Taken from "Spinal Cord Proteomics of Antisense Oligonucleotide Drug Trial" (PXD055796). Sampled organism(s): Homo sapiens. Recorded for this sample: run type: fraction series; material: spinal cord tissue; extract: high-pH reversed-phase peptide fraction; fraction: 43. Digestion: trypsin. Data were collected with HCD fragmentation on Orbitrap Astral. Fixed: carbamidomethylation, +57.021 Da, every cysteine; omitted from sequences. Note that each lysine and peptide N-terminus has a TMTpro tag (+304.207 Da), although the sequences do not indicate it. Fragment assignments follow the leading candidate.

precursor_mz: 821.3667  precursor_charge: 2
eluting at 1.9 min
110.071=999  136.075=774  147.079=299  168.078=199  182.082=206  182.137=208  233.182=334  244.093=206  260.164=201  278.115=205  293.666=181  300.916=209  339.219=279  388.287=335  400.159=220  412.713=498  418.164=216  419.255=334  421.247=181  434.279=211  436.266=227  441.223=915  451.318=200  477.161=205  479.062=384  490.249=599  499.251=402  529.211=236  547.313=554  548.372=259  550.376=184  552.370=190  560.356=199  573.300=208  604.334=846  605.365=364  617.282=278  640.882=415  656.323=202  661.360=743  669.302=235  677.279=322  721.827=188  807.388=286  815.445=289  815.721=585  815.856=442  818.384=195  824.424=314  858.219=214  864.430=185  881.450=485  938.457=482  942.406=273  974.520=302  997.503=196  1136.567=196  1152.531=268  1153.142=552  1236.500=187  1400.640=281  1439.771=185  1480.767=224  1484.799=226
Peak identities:
  182.082 y1 +Y
  419.255 b1 +N
  547.313 b2 +Q
  604.334 b3 +G
  661.360 b4 +G
  824.424 b5 +Y
  881.450 b6 +G
  938.457 b7 +G
  807.388 b5-NH3
  864.430 b6-NH3
  278.115 int(GGY)
  136.075 Imm-Y
Peptide matches:
#1 NQGGYGGSSSSSSY	99%
Mass error: -3.1 ppm; Matched intensity: 26%; Bond coverage: 8 of 13; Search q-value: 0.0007; Peptide ends: one end was not made by the enzyme; Order not shown by the fragments: none